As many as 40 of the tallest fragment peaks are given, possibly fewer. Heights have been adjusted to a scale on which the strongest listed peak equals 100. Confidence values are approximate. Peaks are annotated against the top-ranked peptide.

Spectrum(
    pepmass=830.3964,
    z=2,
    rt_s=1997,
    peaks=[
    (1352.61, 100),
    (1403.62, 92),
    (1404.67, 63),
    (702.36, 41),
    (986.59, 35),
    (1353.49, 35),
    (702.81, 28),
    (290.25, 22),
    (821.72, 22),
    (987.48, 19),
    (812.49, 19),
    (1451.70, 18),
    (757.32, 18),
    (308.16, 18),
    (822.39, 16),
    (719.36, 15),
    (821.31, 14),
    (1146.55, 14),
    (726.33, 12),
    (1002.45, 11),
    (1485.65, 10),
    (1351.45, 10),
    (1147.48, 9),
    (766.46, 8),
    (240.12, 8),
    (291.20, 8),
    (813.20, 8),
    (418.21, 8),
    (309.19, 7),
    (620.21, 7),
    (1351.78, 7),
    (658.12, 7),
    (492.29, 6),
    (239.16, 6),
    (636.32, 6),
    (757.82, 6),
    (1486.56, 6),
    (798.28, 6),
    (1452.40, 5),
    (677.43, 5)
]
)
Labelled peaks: b2-H2O 239.16 | b2-NH3 240.12 | y2 290.25 | y4 492.29 | y5 620.21 | y12^2 702.81 | y6 719.36 | y13-H2O^2 757.32 | y13^2 766.46 | p-H2O^2 821.72 | p-NH3^2 822.39 | y9 986.59 | y9 isotope 987.48 | y10 1146.55 | y10 isotope 1147.48 | b12-H2O 1352.61 | b12-H2O isotope 1353.49 | y12 1403.62 | y12 isotope 1404.67 | b13 1485.65 | b13 isotope 1486.56
Call: KQPC[+57.0215]C[+57.0215]PGLVQTTDR (0.99)
PTMs: carbamidomethylation on C4 and carbamidomethylation on C5
Chemical formula: C67H114N22O23S2
Theoretical neutral mass: 1658.7869 Da
Precursor error: -5.2 ppm
Matched intensity: 72%
Bond coverage: 9 of 13
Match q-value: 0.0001
Measured neutral mass: 1658.778 Da
Order not fixed by the main ion series: P3-C4, P6-L8

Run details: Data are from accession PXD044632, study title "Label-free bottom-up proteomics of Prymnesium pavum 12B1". The sample comes from Prymnesium parvum. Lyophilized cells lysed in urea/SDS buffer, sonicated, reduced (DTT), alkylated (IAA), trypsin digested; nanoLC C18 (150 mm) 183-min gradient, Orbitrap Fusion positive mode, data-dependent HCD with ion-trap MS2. Experimental condition: strain: 12B1; material: lyophilized cell pellet; extract: tryptic peptides (urea/SDS lysate). Digest: trypsin. Instrument: Orbitrap Fusion; fragmentation: CID. Low-resolution MS/MS; allow 0.5 m/z on fragment masses.